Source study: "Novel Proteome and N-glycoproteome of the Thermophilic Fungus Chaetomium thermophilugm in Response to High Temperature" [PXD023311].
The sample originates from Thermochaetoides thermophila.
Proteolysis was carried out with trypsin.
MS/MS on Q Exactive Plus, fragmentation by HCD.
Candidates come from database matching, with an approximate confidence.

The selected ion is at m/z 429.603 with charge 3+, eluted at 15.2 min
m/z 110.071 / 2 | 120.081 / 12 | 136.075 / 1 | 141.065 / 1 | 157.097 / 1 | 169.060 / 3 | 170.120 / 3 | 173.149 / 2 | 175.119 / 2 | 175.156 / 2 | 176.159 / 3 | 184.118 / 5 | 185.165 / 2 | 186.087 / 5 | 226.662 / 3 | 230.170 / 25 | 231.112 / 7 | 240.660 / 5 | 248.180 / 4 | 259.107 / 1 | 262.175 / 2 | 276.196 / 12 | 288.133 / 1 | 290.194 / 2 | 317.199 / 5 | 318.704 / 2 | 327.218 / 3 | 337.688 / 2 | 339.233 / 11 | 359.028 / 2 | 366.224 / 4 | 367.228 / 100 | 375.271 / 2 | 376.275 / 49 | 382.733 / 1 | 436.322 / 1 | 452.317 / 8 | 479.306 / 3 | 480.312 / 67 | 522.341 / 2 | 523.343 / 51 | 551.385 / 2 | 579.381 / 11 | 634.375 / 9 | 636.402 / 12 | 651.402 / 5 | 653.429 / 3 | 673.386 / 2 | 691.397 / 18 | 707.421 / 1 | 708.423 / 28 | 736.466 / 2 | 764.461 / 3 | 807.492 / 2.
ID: [TMT6plex]-HLVGQFK[TMT6plex]
Assignment confidence: 99%
Not ruled out: none close
Modifications: a TMT 6/10/11-plex tag on the N-terminus and a TMT 6/10/11-plex tag on K7; Calculated mass: 1285.7912 Da; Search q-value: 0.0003; Protein match: Iron-sulfur cluster biogenesis chaperone, mitochondrial (CTHT_0033740, G0S5V3); Precursor neutral mass: 1285.787 Da; Order not fixed by the main ion series: none
Fragment assignments: 110.071 (immonium H), 120.081 (immonium F), 157.097 (internal VG), 184.118 (b1^2+), 186.087 (internal GQ), 230.170 (cleaved tag), 240.660 (b2^2+), 262.175 (y2^2+), 290.194 (b3^2+), 318.704 (b4^2+), 339.233 (a1), 367.228 (b1), 376.275 (y1), 382.733 (b5^2+), 452.317 (a2), 480.312 (b2), 523.343 (y2), 551.385 (a3), 579.381 (b3), 634.375 (y3-17), 636.402 (b4), 651.402 (y3), 691.397 (y4-17), 708.423 (y4), 736.466 (a5), 764.461 (b5), 807.492 (y5)